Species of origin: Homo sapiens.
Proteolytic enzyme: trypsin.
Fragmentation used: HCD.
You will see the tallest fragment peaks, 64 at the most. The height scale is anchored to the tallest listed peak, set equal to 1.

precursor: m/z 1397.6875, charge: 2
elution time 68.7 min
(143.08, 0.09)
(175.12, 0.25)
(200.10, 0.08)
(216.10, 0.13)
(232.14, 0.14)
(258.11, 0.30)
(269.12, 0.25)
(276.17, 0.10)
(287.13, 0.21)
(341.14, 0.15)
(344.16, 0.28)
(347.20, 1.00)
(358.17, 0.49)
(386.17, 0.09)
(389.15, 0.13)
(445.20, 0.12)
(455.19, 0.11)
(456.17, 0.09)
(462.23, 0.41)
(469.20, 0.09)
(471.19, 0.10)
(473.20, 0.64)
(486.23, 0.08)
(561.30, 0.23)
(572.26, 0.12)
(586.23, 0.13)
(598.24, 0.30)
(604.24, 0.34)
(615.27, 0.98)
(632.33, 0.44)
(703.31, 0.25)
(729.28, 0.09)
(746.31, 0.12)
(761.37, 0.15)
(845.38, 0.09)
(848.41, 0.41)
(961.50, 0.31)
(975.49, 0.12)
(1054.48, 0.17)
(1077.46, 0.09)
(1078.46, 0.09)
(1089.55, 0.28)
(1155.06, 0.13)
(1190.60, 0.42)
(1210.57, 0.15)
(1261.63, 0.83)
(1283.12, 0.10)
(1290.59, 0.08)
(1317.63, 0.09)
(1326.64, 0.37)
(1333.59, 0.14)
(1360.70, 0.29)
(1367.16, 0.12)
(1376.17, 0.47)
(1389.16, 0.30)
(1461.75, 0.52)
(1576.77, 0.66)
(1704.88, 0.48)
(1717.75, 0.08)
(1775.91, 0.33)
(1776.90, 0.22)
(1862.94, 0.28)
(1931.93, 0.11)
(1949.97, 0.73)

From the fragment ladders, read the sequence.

A neutral mass of 2793.360 Da follows from the precursor at m/z 1397.6875 with charge 2+.

Reading from the C-terminal end, the y series starts at water plus a proton (19.018):
y1 175.12: +156.10 = R
y2 276.17: +101.05 = T
y3 347.20: +71.03 = A
y4 462.23: +115.03 = D
y5 561.30: +99.07 = V
y6 632.33: +71.03 = A
y7 761.37: +129.04 = E
y8 848.41: +87.04 = S
y9 961.50: +113.09 = L/I
y10 1089.55: +128.05 = Q
y11 1190.60: +101.05 = T
y12 1261.63: +71.03 = A
y13 1360.70: +99.07 = V
y14 1461.75: +101.05 = T
y15 1576.77: +115.02 = D
y16 1704.88: +128.11 = K
y17 1775.91: +71.03 = A
y18 1862.94: +87.03 = S
y19 1949.97: +87.03 = S
Interval from the last y ion to the full peptide (MH+): 844.40 = an unread stretch

b series, N-terminal end first, starting from the mass of a proton (1.007):
b ion 143.08: +142.07 = maybe A + A
b ion 287.13: +144.05 = a gap that fits G + S (order open)
b ion 358.17: +71.04 = A
b ion 486.23: +128.06 = Q
b ion 615.27: +129.04 = E
b ion 746.31: +131.04 = M
b ion 845.38: +99.07 = V

These steps get as far as {142.07}{144.05}AQEMVSSAKDTVATQLSEAVDATR, leaving the gaps open. L stands for leucine or isoleucine, which have the same mass.

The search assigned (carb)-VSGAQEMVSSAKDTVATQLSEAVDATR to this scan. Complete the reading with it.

142.07 = (carb)-V (calculated 142.074)
144.05 = SG (calculated 144.053)
Peptide mass: 2793.345 Da (calculated).

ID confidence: 99%
Fragment matches: {"b1": 143.08, "y1": 175.12, "internal-AQ": 200.10, "internal-SGA": 216.10, "internal-QE": 258.11, "b3-H2O": 269.12, "y2": 276.17, "b3": 287.13, "internal-SGAQ": 344.16, "y3": 347.20, "b4": 358.17, "internal-GAQE": 386.17, "internal-QEM": 389.15, "y4-NH3": 445.20, "y4": 462.23, "b5-NH3": 469.20, "b5": 486.23, "y5": 561.30, "b6-NH3": 598.24, "b6": 615.27, "y6": 632.33, "b7-NH3": 729.28, "b7": 746.31, "y7": 761.37, "b8": 845.38, "y8": 848.41, "y9": 961.50, "y19++": 975.49, "y10": 1089.55, "y22++": 1155.06, "y11": 1190.60, "y23-NH3++": 1210.57, "y12": 1261.63, "y25++": 1283.12, "y26-H2O++": 1317.63, "y26++": 1326.64, "y13": 1360.70, "p-NH3++": 1389.16, "y14": 1461.75, "y15": 1576.77, "y16": 1704.88, "y17": 1775.91, "y18": 1862.94, "y19": 1949.97}